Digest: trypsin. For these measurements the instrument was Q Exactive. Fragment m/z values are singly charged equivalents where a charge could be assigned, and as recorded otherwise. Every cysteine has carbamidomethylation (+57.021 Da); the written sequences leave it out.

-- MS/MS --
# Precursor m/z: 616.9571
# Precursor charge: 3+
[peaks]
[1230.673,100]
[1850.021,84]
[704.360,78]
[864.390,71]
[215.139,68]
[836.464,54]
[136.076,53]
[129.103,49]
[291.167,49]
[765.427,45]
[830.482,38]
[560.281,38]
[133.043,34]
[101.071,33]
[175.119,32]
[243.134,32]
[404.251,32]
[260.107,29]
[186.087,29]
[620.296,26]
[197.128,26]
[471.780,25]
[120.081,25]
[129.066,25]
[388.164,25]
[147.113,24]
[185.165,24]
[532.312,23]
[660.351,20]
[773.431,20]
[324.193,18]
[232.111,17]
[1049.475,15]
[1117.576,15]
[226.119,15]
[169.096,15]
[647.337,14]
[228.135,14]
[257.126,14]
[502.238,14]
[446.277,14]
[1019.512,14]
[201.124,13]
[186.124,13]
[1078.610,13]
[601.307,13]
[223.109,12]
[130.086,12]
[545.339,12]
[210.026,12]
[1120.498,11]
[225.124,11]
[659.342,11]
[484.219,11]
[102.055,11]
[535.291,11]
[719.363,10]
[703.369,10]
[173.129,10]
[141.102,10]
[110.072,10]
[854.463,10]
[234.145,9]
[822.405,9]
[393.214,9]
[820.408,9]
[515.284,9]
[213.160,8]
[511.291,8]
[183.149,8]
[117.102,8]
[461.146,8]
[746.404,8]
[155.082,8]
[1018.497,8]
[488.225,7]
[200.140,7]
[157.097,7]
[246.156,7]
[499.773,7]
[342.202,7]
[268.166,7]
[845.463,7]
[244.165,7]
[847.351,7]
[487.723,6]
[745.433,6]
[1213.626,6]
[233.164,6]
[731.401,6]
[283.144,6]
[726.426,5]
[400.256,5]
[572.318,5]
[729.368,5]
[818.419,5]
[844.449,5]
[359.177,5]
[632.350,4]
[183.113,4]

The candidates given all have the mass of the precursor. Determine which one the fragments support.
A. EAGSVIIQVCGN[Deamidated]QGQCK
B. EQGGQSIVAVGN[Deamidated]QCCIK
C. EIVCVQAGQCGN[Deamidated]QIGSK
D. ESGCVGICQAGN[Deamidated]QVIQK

Best fit: C

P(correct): 98%
Fragment ions: y1 147.113, y2 234.145, y3 291.167, y4 404.251, y5 532.312, y6 647.337, y7 704.360, y8 864.390, y10 1049.475, y11 1120.498, b2 243.134, b3 342.202, b4 502.238, b5 601.307, b6 729.368, y1-H2O 129.103, y1-NH3 130.086, y5-NH3 515.284, y8-NH3 847.351, y9-H2O++ 487.723, b2-H2O 225.124, b3-H2O 324.193, b4-H2O 484.219, a1 102.055, a2 215.139, int(QAG) 257.126, int(VCV) 359.177, int(CVQ) 388.164, int(QCGN[Deamidated]) 461.146, imm(Q) 101.071, imm(C(cam)) 133.043, y9-H2O++ 13C 488.225